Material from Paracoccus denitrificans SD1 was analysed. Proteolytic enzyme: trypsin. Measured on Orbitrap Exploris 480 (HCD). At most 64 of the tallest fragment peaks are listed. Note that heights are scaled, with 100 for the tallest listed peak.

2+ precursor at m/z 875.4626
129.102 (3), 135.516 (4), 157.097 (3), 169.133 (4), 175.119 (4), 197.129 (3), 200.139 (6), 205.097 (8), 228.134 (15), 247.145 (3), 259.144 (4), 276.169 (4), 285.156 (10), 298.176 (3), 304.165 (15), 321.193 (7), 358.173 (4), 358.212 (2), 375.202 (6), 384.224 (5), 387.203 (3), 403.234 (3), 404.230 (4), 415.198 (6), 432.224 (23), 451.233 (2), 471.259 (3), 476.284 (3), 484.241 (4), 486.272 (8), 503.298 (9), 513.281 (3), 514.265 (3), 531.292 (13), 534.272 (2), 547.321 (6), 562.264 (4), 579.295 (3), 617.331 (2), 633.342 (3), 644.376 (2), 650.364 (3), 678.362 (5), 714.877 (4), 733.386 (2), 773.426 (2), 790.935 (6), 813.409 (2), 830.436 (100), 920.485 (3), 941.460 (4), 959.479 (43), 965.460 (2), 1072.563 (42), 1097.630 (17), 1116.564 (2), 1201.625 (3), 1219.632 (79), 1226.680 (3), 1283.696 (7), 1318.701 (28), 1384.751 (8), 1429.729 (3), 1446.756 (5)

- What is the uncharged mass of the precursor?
  The m/z less the proton mass (1.00728), all multiplied by 2, is 1748.911 Da.

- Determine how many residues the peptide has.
  Number of residues: 16.

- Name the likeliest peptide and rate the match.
  FGVQVFLEPGEASITR (99%)

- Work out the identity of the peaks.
  129.102 is internal-GV-CO; 157.097 is internal-GV; 175.119 is y1; 200.139 is internal-VQ-CO; 205.097 is b2; 228.134 is internal-VQ; 247.145 is internal-VF; 276.169 is y2; 285.156 is internal-GVQ; 304.165 is b3; 375.202 is internal-QVF; 384.224 is internal-GVQV; 404.230 is a4; 415.198 is b4-NH3; 432.224 is b4; 476.284 is y4; 503.298 is a5; 513.281 is b5-H2O; 514.265 is b5-NH3; 531.292 is b5; 547.321 is y5; 650.364 is a6; 678.362 is b6; 714.877 is y13-H2O 2+; 733.386 is y7; 813.409 is y8-NH3; 830.436 is y8; 920.485 is b8; 941.460 is y9-H2O; 959.479 is y9; 1072.563 is y10; 1201.625 is y11-H2O; 1219.632 is y11; 1318.701 is y12; 1429.729 is y13-NH3; 1446.756 is y13
Apparently also in the isolation window: GLPVTGEPSAALLEQLR [z=2] - 1097.630 is y10; 1226.680 is y11; 1283.696 is y12; 1384.751 is y13